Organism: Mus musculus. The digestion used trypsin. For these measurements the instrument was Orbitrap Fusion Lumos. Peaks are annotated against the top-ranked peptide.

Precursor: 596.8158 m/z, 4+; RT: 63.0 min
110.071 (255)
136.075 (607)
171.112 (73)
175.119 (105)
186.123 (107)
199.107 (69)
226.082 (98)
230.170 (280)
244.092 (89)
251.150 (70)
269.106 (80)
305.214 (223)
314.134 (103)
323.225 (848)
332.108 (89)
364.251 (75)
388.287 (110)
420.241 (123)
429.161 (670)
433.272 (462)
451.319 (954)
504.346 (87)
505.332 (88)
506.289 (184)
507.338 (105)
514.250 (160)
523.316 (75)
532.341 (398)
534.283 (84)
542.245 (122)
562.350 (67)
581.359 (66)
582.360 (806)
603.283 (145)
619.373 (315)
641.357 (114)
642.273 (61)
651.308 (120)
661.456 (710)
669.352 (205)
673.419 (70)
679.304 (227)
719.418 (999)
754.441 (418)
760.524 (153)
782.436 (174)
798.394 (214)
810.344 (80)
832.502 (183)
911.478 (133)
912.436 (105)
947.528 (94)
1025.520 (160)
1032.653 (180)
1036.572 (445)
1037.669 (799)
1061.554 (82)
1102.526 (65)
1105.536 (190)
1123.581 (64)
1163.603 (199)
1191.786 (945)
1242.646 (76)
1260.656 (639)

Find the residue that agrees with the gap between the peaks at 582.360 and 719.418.
Gap of 137.058 observed, consistent with residue mass 137.059 for histidine (H).

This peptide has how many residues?
A total of 16 residues.

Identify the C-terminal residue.
K = lysine.

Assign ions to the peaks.
110.071 (H immonium), 136.075 (Y immonium), 305.214 (tag ion), 314.134 (int PTD), 332.108 (int TDD), 429.161 (int PTDD), 451.319 (y1), 505.332 (b2), 542.245 (int PTDDI), 562.350 (b3), 582.360 (y2), 619.373 (b4), 679.304 (int PTDDIH), 719.418 (y3), 754.441 (a5), 782.436 (b5), 832.502 (y4), 911.478 (b6), 947.528 (y5), 1025.520 (b7), 1163.603 (y7), 1242.646 (y8-H2O), 1260.656 (y8)

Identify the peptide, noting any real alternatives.
[+304.2071]-ISGGYENVPTDDIHMK[+304.2071]
Probability correct: 0.99

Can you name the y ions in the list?
y1, y2, y3, y4, y5, y7 and y8.

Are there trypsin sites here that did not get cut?
No.

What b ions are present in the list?
b2, b3, b4, b5, b6 and b7.